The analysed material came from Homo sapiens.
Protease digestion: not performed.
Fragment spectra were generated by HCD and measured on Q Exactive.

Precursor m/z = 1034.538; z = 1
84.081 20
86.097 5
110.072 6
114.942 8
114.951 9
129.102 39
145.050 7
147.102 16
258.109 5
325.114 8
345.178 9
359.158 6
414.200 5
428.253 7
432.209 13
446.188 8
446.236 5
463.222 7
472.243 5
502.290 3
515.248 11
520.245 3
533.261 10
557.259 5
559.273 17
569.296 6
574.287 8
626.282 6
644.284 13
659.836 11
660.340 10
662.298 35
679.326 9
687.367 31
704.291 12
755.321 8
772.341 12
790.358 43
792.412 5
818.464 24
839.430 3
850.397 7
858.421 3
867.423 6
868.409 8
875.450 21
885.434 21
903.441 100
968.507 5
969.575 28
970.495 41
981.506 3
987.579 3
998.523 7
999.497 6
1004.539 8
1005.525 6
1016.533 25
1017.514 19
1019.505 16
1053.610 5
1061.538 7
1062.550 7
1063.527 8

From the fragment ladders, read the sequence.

From precursor m/z 1034.538 and charge 1+, the neutral mass comes to 1033.531 Da.

b ladder, starting at 1.007 for a proton, read from the N-terminus:
b 345.178: +344.171 = a stretch that the mass alone does not identify
b 432.209: +87.031 = S
b 533.261: +101.052 = T
b 662.298: +129.037 = E
b 790.358: +128.060 = Q
b 903.441: +113.083 = L/I
End of the b ladder to MH+ - H2O: 113.09 = L/I

Together the steps give [gap 344.171]STEQLL, with each open stretch written as its mass. Any L could be I.

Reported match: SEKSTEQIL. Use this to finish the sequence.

SEK accounts for the 344.171 gap (calc. 344.170).
Total: 1033.529 Da calculated, 1033.531 Da from the precursor.

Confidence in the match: fairly high
Ions assigned: imm K-NH3 84.081, imm L/I 86.097, internal EQ 258.109, b3 345.178, internal TEQ 359.158, b4-H2O 414.200, b4 432.209, internal STEQ 446.188, internal TEQI 472.243, y4 502.290, b5-H2O 515.248, b5 533.261, b6-H2O 644.284, b6 662.298, b7-H2O 772.341, b7 790.358, y7 818.464, a8 875.450, b8-H2O 885.434, b8 903.441, precursor-H2O 1016.533, precursor-NH3 1017.514